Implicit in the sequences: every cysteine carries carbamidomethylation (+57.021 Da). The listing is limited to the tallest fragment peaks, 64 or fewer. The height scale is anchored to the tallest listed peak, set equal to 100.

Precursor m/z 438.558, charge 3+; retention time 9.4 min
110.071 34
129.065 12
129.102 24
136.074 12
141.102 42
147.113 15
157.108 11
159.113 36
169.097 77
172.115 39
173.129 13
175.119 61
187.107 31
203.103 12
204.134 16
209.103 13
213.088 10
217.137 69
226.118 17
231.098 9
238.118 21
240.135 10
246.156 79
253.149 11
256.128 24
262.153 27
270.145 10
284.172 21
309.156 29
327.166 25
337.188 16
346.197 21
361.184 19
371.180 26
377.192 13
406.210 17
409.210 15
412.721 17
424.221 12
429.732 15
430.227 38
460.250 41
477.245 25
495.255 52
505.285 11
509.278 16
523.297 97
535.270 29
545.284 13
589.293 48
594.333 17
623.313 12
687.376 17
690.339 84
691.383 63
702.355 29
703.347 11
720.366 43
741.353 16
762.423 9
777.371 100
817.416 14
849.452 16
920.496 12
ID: MISSAHNVAAQGK
Chance of being right: 0.75
Assignments: 217.14 is a2, 110.07 is imm. H, 187.11 is y2-NH3, 535.27 is y11++, 129.10 is y1-H2O, 412.72 is y8++, 687.38 is y7, 204.13 is y2, 147.11 is y1

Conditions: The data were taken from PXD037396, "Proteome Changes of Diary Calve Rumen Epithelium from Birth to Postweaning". The analysed material came from Bos taurus. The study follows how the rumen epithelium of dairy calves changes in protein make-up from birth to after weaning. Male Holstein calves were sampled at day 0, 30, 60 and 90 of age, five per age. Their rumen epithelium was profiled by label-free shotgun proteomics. Sample details: strain: Holstein; material: rumen epithelium. Protease: trypsin. The instrument was Q Exactive HF, and the fragmentation method was HCD.